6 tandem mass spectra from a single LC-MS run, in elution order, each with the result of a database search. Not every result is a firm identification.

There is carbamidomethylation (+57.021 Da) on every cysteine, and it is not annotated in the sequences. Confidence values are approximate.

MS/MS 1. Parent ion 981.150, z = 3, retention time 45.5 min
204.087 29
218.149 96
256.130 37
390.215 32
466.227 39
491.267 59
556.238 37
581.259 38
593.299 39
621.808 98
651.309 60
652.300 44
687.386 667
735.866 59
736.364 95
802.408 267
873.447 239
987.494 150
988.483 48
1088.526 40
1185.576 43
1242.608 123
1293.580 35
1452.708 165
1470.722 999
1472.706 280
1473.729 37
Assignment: no reliable match

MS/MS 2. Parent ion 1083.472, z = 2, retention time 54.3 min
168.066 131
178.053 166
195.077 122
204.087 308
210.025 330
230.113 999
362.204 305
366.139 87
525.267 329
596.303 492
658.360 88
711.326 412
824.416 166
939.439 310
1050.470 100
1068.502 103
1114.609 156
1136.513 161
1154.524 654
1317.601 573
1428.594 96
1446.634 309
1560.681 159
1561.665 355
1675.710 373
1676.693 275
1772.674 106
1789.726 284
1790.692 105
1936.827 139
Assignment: TQFNN(deam)NEYSQDLDAYNTK
Match probability: 45%
Next best: TQFN(deam)NNEYSQDLDAYNTK [25%]; TQFNNN(deam)EYSQDLDAYNTK [25%]
Marked peaks, taking the likeliest candidate: 230.113 b2, 362.204 y3, 525.267 y4, 596.303 y5, 711.326 y6, 824.416 y7, 939.439 y8, 1050.470 y9-NH3, 1136.513 y10-H2O, 1154.524 y10, 1317.601 y11, 1446.634 y12, 1560.681 y13, 1675.710 y14, 1789.726 y15, 1936.827 y16

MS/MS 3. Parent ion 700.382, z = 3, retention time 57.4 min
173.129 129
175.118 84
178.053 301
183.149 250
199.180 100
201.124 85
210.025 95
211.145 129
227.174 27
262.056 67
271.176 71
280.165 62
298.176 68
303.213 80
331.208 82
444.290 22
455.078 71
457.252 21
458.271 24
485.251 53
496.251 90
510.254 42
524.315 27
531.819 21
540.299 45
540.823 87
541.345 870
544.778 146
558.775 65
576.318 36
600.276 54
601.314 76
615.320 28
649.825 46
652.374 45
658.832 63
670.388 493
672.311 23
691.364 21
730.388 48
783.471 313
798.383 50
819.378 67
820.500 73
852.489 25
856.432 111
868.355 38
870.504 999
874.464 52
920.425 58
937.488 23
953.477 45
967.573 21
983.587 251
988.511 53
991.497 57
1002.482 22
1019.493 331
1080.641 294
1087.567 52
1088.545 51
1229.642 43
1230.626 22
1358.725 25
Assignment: VTFHN(deam)KGAYPLSIEPIGVR
Match probability: 98%
Next best: n/a
Marked peaks: 173.129 a2, 175.118 y1, 183.149 int PL-CO, 201.124 b2, 211.145 int PL, 271.176 y5^2, 280.165 int PLS-H2O, 298.176 int PLS, 331.208 y3, 444.290 y4, 457.252 a4, 485.251 b4, 510.254 b9^2, 524.315 y5-NH3, 531.819 y10-H2O^2, 540.299 int PLSIE, 540.823 y10^2, 541.345 y5, 558.775 b10^2, 600.276 b5, 615.320 b11^2, 649.825 b12-H2O^2, 652.374 y6-H2O, 658.832 b12^2, 670.388 y6, 783.471 y7, 852.489 y8-H2O, 856.432 b8, 870.504 y8, 983.587 y9, 991.497 a9, 1019.493 b9, 1080.641 y10, 1229.642 b11

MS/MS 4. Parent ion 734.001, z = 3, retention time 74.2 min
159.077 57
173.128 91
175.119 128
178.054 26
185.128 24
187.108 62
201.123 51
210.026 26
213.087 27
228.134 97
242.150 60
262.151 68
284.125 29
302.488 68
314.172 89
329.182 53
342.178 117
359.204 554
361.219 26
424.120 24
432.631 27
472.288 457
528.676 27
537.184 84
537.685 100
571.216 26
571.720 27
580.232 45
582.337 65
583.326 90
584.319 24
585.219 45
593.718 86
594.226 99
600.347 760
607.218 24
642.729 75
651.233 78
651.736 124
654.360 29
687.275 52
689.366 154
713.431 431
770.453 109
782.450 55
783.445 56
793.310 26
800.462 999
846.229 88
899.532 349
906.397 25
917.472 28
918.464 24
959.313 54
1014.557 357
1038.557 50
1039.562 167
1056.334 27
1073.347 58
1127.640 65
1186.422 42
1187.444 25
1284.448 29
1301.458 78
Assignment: DAPDHQELNLDVSLQLPSR plus an iron(III) ion in place of three protons (+52.911 Da), site not determined
Match probability: 90%
Next best: n/a
Marked peaks: 159.077 a2, 173.128 int SL-CO, 175.119 y1, 187.108 int VS, 201.123 int SL, 228.134 y4-NH3^2, 242.150 int LQ, 262.151 y2, 284.125 b3, 329.182 int SLQ, 342.178 y3-NH3, 359.204 y3, 472.288 y4, 537.184 b9^2, 537.685 b9^2 isotope, 582.337 y5-H2O, 583.326 y5-NH3, 593.718 b10^2, 600.347 y5, 651.233 b11^2, 651.736 b11^2 isotope, 713.431 y6, 782.450 y7-H2O, 800.462 y7, 846.229 b7, 899.532 y8, 959.313 b8, 1014.557 y9, 1056.334 b9-NH3, 1073.347 b9, 1127.640 y10, 1186.422 b10, 1301.458 b11

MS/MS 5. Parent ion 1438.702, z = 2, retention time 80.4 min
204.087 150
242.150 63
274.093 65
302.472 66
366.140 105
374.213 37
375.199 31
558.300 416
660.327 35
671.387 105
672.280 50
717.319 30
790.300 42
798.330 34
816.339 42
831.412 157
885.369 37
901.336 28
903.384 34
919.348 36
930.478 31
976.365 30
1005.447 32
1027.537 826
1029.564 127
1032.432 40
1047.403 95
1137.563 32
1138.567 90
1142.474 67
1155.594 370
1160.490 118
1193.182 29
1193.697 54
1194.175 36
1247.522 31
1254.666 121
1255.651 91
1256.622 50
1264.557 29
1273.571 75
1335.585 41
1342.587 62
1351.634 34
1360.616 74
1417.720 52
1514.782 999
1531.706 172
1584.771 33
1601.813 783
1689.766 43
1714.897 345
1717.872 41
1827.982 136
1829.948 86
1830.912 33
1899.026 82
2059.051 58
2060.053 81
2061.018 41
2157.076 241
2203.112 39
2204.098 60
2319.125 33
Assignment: LQEDADGSCALLSPYVQPVCLPSGAAR at M+2
Match probability: 90%
Next best: n/a
Marked peaks: 242.150 b2, 374.213 y4, 558.300 y6, 671.387 y7, 672.280 b6, 798.330 b8-H2O, 816.339 b8, 831.412 y8, 930.478 y9, 976.365 b9, 1027.537 y10, 1047.403 b10, 1138.567 y11-NH3, 1142.474 b11-H2O, 1155.594 y11, 1160.490 b11, 1254.666 y12, 1273.571 b12, 1342.587 b13-H2O, 1360.616 b13, 1417.720 y13, 1514.782 y14, 1584.771 y15-NH3, 1601.813 y15, 1714.897 y16, 1827.982 y17, 1899.026 y18, 2059.051 y19, 2060.053 y19 isotope, 2203.112 y21, 2204.098 y21 isotope

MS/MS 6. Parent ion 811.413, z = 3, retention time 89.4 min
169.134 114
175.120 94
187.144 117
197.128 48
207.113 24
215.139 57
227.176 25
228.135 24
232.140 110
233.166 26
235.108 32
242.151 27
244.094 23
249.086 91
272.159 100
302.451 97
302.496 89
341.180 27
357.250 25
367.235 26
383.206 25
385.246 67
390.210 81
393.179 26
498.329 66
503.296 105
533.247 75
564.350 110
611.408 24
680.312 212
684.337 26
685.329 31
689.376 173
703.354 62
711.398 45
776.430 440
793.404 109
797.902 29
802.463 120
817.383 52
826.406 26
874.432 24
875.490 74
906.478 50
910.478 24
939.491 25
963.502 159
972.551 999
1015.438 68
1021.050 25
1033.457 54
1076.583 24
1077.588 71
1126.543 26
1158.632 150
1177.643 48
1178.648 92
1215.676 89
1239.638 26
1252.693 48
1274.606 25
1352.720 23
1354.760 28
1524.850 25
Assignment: TIDQMLN(deam)SELQWPVPDIYLR
Match probability: 65%
Next best: TIDQ(deam)MLNSELQWPVPDIYLR [20%]
Marked peaks, taking the likeliest candidate: 175.120 y1, 187.144 a2, 197.128 b2-H2O, 215.139 b2, 242.151 int LQ, 244.094 int DQ, 383.206 int WPV, 564.350 y4, 684.337 b6-H2O, 685.329 b6-NH3, 776.430 y6, 817.383 b7, 875.490 y7, 972.551 y8, 1015.438 b9-H2O, 1033.457 b9, 1158.632 y9, 1274.606 b11

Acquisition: The origin of the sample is Homo sapiens. Plasma proteomics of biologic-naive axial spondyloarthritis patients before and during treatment with the TNF inhibitor adalimumab, sampled at baseline, day 3-5, week 2 and week 14. Patients were classified as responders or non-responders by ASAS20 at week 14 to find markers of treatment effect and response. The sample: material: depleted plasma; treatment: adalimumab; clinical group: axial spondyloarthritis, responder. Proteins were proteolysed with trypsin. The measurements were made on Q Exactive HF.